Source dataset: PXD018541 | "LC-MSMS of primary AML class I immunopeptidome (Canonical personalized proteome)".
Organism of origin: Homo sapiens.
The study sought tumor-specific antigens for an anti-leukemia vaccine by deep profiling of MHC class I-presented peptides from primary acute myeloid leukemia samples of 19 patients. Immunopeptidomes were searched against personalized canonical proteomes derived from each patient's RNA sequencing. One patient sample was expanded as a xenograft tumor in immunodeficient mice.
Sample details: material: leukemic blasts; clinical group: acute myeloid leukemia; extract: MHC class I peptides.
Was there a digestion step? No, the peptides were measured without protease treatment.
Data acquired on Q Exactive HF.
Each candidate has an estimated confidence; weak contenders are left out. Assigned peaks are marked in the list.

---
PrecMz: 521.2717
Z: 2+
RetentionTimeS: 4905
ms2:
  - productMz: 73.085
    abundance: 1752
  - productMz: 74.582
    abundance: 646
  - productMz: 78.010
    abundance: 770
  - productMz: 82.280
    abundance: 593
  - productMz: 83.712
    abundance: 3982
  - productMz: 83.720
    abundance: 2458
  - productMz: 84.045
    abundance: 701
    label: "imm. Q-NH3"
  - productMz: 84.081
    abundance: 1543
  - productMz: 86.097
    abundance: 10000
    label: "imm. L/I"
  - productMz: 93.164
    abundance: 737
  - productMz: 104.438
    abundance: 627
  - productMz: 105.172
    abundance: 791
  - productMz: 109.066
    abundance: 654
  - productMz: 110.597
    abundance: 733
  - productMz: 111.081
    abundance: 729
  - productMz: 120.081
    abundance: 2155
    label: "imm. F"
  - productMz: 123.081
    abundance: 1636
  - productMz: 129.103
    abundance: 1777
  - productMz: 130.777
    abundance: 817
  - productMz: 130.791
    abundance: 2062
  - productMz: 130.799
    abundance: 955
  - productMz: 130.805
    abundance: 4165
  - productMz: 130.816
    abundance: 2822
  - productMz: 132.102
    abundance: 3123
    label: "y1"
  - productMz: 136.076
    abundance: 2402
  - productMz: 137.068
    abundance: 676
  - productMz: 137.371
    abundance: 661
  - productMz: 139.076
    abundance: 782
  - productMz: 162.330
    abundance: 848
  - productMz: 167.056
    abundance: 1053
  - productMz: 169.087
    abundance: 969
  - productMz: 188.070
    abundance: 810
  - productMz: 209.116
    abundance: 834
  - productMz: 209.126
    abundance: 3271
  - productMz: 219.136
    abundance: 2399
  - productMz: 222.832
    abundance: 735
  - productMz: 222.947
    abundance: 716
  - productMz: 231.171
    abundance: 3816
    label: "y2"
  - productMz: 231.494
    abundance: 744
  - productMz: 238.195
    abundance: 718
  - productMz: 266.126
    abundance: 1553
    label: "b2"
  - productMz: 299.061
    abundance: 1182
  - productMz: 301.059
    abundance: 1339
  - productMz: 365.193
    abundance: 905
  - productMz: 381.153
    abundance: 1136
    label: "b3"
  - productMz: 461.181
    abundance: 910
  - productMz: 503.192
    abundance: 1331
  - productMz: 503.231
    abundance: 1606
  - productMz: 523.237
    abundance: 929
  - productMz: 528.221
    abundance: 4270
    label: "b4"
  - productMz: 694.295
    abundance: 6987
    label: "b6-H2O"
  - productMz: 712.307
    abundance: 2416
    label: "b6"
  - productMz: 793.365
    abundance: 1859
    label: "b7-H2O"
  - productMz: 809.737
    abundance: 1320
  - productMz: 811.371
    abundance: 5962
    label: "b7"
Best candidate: HQDFPSVVL, 0.99
Elemental formula: C48H72N12O14; Error: -0.2 ppm; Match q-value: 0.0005; Taxon: Homo sapiens; Neutral mass: 1040.529 Da